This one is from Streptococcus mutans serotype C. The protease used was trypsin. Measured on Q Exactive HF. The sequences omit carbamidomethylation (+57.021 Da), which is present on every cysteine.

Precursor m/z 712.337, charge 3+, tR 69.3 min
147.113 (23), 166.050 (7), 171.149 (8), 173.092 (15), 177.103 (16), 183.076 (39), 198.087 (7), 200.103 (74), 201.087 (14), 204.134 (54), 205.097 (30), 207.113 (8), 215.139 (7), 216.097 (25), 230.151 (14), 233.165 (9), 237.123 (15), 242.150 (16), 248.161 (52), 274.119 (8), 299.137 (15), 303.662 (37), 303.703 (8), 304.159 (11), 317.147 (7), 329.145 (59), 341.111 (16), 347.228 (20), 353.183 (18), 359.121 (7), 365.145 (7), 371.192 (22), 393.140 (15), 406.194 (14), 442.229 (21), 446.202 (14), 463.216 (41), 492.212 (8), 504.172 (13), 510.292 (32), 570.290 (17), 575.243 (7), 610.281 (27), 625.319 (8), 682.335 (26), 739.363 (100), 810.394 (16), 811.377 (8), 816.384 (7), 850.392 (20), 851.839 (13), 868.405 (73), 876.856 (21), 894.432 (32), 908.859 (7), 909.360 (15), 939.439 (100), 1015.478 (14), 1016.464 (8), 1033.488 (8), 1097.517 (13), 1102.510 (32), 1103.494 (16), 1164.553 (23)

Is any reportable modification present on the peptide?
No.

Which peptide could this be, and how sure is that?
#1 AQELQFTNTYAEGGDYVTK (0.99)

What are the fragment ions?
y1	147.113
internal AE-CO	173.092
b2-NH3	183.076
internal TN-H2O	198.087
b2	200.103
internal AE	201.087
internal TN	216.097
y2-H2O	230.151
internal LQ	242.150
y2	248.161
internal TNT-H2O	299.137
y5-H2O(2+)	304.159
internal TNT	317.147
b3	329.145
y3	347.228
internal QEL-H2O	353.183
internal EGGD	359.121
internal QEL	371.192
internal GGDY	393.140
b4	442.229
y4	510.292
b5	570.290
y5	625.319
y6	682.335
y7	739.363
y8-H2O	850.392
y8	868.405
y9	939.439
b9-H2O	1015.478
b9-NH3	1016.464
b9	1033.488
y10	1102.510